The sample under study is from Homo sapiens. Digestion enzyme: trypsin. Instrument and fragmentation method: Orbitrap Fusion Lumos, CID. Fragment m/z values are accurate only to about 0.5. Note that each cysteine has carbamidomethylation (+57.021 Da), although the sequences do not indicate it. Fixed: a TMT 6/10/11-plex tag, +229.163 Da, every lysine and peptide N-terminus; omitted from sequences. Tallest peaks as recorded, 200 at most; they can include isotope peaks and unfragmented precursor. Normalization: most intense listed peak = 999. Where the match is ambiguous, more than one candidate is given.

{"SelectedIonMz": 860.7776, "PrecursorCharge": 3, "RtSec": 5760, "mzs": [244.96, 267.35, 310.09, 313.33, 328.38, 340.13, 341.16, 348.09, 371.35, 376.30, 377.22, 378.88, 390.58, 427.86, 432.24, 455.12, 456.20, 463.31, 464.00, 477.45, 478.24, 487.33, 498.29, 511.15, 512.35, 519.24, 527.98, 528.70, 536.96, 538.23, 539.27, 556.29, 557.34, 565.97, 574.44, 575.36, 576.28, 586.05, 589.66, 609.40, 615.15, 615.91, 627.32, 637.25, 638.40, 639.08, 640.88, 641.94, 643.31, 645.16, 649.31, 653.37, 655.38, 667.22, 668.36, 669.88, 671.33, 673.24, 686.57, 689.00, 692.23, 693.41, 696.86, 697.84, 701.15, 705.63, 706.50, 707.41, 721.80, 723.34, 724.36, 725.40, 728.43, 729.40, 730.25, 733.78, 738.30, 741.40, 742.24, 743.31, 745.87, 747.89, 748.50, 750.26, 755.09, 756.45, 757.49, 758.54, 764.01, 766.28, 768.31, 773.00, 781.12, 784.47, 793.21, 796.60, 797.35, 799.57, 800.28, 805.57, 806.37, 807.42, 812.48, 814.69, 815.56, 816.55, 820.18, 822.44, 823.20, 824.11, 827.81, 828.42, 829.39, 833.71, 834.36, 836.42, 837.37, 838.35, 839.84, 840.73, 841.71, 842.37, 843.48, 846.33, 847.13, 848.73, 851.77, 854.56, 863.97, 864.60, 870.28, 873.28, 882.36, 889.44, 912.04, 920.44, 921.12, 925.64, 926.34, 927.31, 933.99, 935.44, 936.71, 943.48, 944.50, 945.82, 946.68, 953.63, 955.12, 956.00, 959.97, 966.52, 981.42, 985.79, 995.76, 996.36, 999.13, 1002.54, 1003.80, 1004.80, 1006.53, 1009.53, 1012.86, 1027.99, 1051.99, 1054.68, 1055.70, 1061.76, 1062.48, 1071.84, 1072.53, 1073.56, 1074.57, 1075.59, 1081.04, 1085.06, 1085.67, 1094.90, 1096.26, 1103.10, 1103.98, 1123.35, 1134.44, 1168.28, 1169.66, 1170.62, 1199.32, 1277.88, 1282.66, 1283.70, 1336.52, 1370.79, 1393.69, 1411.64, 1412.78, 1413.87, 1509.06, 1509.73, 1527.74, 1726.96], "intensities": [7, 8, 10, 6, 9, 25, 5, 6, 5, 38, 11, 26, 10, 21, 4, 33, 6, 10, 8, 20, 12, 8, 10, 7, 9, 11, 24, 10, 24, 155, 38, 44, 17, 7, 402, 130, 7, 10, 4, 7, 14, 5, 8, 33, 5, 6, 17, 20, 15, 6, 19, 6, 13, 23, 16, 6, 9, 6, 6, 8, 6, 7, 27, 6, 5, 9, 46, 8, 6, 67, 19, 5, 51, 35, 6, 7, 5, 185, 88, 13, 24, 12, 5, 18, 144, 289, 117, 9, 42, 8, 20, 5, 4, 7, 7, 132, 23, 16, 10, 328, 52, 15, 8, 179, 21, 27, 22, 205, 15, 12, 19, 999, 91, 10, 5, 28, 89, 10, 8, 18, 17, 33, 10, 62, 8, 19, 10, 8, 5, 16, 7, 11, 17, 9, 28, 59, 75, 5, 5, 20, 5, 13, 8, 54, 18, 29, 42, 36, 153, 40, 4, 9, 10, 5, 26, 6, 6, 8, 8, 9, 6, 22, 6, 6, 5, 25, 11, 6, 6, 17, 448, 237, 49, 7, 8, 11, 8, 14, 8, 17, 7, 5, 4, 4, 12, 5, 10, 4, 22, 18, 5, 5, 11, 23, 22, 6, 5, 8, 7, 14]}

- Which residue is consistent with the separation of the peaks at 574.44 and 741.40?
  The gap equals 166.96 and corresponds to serine (S) with phosphorylation, which has a residue mass of 167.00.

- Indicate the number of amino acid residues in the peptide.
  Residue count: 18.

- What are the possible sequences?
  {"QEQINTEPLEDTVLS[+79.9663]PTK": "firm"}

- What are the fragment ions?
  828.42: prec-H3PO4^3
1072.53: b7
574.44: y3
805.57: b12-H2O^2
756.45: y5-H3PO4
1073.56: b7+i
741.40: y4
814.69: b12^2
955.12: b15-H3PO4^2
755.09: y11^2 or b11-H2O^2
575.36: y3+i
757.49: y5-H3PO4+i
837.37: y5-NH3
742.24: y4+i
723.34: y4-H2O
920.44: b14^2
943.48: b6
728.43: b4
556.29: y3-H2O
764.01: b11^2
376.30: y1
953.63: y6
842.37: b5
836.42: y5-H2O
378.88: y5-H3PO4^2
745.87: y11-H2O^2
1282.66: b9
427.86: y5^2
641.94: b9^2
724.36: y4-H2O+i
944.50: b6+i
1283.70: b9+i
557.34: y3-H2O+i
377.22: y1+i
843.48: b5+i
838.35: y5-NH3+i

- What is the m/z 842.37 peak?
  That's b5 at m/z 842.37, in other words the first 5 residues (QEQIN), charge 1+.